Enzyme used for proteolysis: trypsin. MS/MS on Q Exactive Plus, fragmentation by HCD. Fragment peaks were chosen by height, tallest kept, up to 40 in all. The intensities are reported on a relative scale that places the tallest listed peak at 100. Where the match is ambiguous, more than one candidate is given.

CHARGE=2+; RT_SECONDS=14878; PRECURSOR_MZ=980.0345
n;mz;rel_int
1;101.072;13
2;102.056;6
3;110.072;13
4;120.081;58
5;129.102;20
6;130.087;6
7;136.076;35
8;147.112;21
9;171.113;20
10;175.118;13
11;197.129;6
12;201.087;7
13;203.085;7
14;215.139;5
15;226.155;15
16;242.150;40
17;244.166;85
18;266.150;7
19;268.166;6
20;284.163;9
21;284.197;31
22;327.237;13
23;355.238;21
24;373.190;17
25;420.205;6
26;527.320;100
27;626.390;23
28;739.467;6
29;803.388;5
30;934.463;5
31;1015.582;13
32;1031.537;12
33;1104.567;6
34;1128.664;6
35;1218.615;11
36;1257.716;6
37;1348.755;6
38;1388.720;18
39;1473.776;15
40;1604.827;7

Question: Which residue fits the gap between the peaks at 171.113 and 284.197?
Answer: The observed gap, 113.084, agrees with the residue mass of leucine or isoleucine (L/I), 113.084.

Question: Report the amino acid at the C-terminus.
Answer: Lysine, K.

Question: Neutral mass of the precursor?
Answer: 1958.054 Da, which is the difference m/z − 1.00728 multiplied by 2.

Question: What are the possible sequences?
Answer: LGIAMSEEIEFIVPSVPK
P(correct): 0.90

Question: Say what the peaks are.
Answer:
y5+: 527.320
y2+: 244.166
Imm-F: 120.081
int GIA: 242.150
b3+: 284.197
y6+: 626.390
b4+: 355.238
y1+: 147.112
y1-H2O+: 129.102
b2+: 171.113
int GIAM: 373.190
y13+: 1473.776
y2-H2O+: 226.155
y9+: 1015.582
a4+: 327.237
int VPS: 284.163
int VPS-H2O: 266.150
y14+: 1604.827
int AM: 203.085
y7+: 739.467
y10+: 1128.664
y1-NH3+: 130.087
Imm-E: 102.056
y11+: 1257.716
int VP: 197.129

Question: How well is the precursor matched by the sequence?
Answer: Computed m/z 980.0290, giving +5.6 ppm error.

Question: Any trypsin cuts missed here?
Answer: The peptide contains none.

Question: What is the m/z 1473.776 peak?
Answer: m/z 1473.776: y13+, the last 13 residues (SEEIEFIVPSVPK), charge 1+.

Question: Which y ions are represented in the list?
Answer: y1, y2, y5, y6, y7, y9, y10, y11, y13 and y14.